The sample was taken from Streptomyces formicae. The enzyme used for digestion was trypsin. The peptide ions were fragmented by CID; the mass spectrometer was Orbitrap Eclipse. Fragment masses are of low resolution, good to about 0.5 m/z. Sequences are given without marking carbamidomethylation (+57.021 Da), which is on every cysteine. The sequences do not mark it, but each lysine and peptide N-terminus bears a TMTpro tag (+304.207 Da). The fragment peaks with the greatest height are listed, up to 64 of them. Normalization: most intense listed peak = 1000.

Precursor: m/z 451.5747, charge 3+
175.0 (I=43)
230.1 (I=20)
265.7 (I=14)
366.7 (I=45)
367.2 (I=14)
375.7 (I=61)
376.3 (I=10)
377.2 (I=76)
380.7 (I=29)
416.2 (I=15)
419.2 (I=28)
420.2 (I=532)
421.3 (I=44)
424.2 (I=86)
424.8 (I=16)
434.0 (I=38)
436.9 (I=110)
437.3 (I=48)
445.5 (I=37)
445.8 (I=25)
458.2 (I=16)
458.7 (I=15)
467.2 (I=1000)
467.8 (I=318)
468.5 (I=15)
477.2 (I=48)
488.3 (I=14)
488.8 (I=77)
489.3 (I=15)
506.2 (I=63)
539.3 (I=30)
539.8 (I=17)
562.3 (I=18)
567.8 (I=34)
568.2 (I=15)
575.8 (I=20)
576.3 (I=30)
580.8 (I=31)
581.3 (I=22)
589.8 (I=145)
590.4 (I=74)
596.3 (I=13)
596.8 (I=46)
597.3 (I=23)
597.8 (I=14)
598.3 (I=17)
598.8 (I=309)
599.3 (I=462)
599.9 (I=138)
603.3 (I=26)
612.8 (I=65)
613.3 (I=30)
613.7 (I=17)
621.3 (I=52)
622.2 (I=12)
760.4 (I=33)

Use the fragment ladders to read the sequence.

The neutral mass of the precursor (m/z 451.5747, 3+) is 1351.702 Da.

y series, C-terminal residue first, counted from water plus a proton (19.018):
y1 175.0: +156.0 = R
y3 377.2: +202.2 = a gap that may be A + M, or D + S, or T + T (this step gives no order)
y4 506.2: +129.0 = E
y5 621.3: +115.1 = D
Taking the last y ion from MH+ leaves 731.4 = a stretch of undetermined residues

b ions in order from the N-terminus, measured from a proton (1.007):
b1 420.2: +419.2 = D with the terminal +304.21
b2 477.2: +57.0 = G
b3 576.3: +99.1 = V

Across the two ladders, b 576.3 to the complement of y 621.3: 156.1 = R

Together the steps give DGVRDE(202.2 Da)R, with each open stretch written as its mass.

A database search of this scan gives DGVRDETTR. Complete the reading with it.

The gap of 202.2 is TT, calculated 202.095.
The peptide's calculated mass is 1351.702 Da.

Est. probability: 0.99
Fragment assignments: 175.0 y1; 366.7 b4(2+); 377.2 y3; 420.2 b1; 421.3 b1 M+1; 424.2 b5(2+); 467.2 y8(2+); 477.2 b2; 488.8 b6(2+); 506.2 y4; 539.3 b7(2+); 576.3 b3; 589.8 b8(2+); 603.3 y5-H2O; 621.3 y5; 622.2 y5 M+1; 760.4 y6-NH3